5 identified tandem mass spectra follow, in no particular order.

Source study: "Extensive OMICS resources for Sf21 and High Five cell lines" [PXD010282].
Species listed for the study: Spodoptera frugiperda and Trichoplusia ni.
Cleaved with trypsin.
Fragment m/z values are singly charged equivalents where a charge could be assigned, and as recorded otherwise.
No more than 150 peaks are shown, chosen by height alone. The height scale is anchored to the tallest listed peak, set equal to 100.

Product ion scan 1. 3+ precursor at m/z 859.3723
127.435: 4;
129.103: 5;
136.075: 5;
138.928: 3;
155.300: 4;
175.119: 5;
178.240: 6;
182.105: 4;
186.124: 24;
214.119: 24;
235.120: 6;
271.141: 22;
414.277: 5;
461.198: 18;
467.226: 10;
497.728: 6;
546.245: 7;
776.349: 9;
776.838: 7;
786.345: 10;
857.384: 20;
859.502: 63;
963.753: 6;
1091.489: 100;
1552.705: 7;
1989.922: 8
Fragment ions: y9 = 1091.489; b2 = 214.119; a2 = 186.124; b3 = 271.141; y7 = 857.384; y3 = 467.226; y6 = 786.345; y13^2 = 776.349; y9^2 = 546.245; internal PH = 235.120; y8^2 = 497.728; imm Y = 136.075; y1 = 175.119
Assignment: NVGLYM[Oxidation]DDTPTFDPHAGFDYER, probability 90%
Modifications: oxidation on M6; Share of listed intensity explained: 64%; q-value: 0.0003; Species: Trichoplusia ni; Precursor neutral mass: 2575.095 Da

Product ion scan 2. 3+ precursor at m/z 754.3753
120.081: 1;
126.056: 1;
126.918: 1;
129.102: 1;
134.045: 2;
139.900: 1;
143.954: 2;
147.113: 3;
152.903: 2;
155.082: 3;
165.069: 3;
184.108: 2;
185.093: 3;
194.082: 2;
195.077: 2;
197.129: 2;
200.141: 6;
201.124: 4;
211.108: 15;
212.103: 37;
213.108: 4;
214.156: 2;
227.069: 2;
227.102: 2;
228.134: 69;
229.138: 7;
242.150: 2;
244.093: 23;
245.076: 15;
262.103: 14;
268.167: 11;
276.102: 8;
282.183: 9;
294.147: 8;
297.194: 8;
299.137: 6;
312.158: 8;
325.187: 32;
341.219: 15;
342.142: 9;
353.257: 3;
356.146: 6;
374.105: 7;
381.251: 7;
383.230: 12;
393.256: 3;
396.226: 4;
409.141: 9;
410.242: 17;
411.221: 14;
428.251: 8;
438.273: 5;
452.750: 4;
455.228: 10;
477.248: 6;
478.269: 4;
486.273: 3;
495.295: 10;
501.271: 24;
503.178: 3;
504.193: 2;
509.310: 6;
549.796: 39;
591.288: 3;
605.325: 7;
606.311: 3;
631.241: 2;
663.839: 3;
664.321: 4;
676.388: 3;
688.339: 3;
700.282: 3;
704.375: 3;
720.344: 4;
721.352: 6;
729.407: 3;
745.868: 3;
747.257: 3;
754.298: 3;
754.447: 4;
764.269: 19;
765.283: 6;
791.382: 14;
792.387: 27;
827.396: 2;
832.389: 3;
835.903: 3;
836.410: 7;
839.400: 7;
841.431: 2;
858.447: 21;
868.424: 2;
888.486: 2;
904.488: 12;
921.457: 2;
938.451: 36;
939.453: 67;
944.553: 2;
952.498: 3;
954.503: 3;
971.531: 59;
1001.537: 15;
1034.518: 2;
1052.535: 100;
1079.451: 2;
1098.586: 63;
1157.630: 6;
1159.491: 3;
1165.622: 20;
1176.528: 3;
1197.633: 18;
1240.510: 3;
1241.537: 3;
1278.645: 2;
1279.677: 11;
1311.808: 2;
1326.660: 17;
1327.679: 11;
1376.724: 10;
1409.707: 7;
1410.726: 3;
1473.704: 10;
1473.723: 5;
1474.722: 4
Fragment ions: b2 = 228.134; internal LNP = 325.187; y2-18 = 244.093; y6 = 764.269; b4-18 = 410.242; y2-17 = 245.076; b3 = 341.219; b2-17 = 211.108; y2 = 262.103; b4-17 = 411.221; internal PGI = 268.167; internal PGILN = 495.295; y3 = 409.141; b4 = 428.251; internal PGIL = 381.251; b2 iso1 = 229.138; y19^3 = 721.352; internal PHEL = 477.248; internal PEE = 356.146; b5-18 = 509.310; a2 = 200.141; internal ILNP = 438.273; internal PEEM[Oxidation] = 503.178; y6-64 = 700.282; y6-17 = 747.257; y10 = 1240.510; internal PEEM[Oxidation]Q = 631.241; y1 = 134.045
Assignment: VQLSVPGILNPHELPEEM[Oxidation]QD, probability 90%
Modifications: oxidation on M18; Share of listed intensity explained: 27%; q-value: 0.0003; Precursor neutral mass: 2260.104 Da

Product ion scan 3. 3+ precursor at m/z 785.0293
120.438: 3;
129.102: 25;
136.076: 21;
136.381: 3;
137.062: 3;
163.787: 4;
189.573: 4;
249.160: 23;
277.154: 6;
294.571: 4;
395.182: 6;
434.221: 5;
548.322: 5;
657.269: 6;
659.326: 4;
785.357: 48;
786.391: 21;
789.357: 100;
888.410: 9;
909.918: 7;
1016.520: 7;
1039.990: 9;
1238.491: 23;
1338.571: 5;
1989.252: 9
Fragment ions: y6 = 789.357; a2 = 249.160; b10 = 1238.491; imm Y = 136.076; y7 = 888.410; y15^2 = 909.918; y8 = 1016.520; b2 = 277.154; y6^2 = 395.182; y3 = 434.221
Assignment: YLEESSHYNDVKVPEEMQR, probability 90%
Modifications: none; Share of listed intensity explained: 57%; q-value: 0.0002; Precursor neutral mass: 2352.066 Da

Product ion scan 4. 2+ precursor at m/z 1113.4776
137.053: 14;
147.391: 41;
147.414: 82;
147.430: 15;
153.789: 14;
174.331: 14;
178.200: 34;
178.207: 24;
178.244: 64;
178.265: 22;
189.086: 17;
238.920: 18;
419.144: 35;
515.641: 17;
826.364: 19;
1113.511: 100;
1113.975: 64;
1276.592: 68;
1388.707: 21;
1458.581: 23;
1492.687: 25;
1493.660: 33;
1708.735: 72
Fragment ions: y15 = 1708.735; y11 = 1276.592; b4 = 419.144; b2 = 189.086
Assignment: STDDVSESEYSGSMRPSTYK, probability 90%
Modifications: none; Share of listed intensity explained: 23%; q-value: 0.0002; Species: Trichoplusia ni; Precursor neutral mass: 2224.941 Da

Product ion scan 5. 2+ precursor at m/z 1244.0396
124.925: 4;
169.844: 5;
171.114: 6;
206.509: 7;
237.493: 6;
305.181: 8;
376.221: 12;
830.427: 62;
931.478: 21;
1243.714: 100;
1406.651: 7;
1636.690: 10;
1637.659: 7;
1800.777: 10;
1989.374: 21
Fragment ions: y8 = 830.427; y9 = 931.478; y4 = 376.221; y15 = 1636.690; y3 = 305.181; y13 = 1406.651; b2 = 171.114
Assignment: VAASETEYDDC[Carbamidomethyl]SDLTPDEIASAK, probability 90%
Modifications: carbamidomethylation on C11; Share of listed intensity explained: 44%; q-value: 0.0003; Species: Trichoplusia ni; Precursor neutral mass: 2486.065 Da